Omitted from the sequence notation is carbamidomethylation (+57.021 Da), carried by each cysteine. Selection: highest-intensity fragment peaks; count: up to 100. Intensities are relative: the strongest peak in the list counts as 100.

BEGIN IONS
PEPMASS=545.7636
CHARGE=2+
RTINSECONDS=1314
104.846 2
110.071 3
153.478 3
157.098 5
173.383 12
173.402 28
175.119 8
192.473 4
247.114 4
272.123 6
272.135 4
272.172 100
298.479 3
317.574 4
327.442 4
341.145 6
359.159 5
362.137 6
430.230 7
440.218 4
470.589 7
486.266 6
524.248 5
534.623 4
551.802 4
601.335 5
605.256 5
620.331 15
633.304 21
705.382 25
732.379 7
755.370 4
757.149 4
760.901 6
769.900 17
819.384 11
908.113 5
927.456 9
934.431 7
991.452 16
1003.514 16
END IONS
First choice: VGDSVM(ox)VDPR
Probability correct: 99%
Mods: oxidation on M6 | Formula: C44H75N13O17S | Calculated monoisotopic mass: 1089.5125 Da | Precursor error: +0.2 ppm | Matched intensity: 51% | Bond coverage: 8 of 9 | From protein: AAA ATPase forming ring-shaped complexes (mpa, A0A0D8FXC0) | Protein positions: 191-200 | Protein's organism: Ferrimicrobium acidiphilum | Neutral mass: 1089.513 Da | Residues whose order the peaks leave open: V7-D8
Peak annotations:
b2+ 157.10
y1+ 175.12
b3+ 272.12
y2+ 272.17
b4-H2O+ 341.15
b4+ 359.16
internal M(ox)VD 362.14
b5-H2O+ 440.22
y4+ 486.27
b6+ 605.26
y5+ 633.30
y6+ 732.38
y9-CH4SO+ 927.46
y8+ 934.43
y9+ 991.45

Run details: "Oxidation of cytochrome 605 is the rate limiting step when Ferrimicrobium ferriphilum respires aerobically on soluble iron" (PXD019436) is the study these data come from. Sample origin: Ferrimicrobium acidiphilum DSM 19497. Experimental condition: run type: fraction series; strain: DSM 19497; material: cells; fraction: basic reverse phase fraction 05. Enzyme used for proteolysis: trypsin. Which instrument and fragmentation? Orbitrap Fusion and HCD.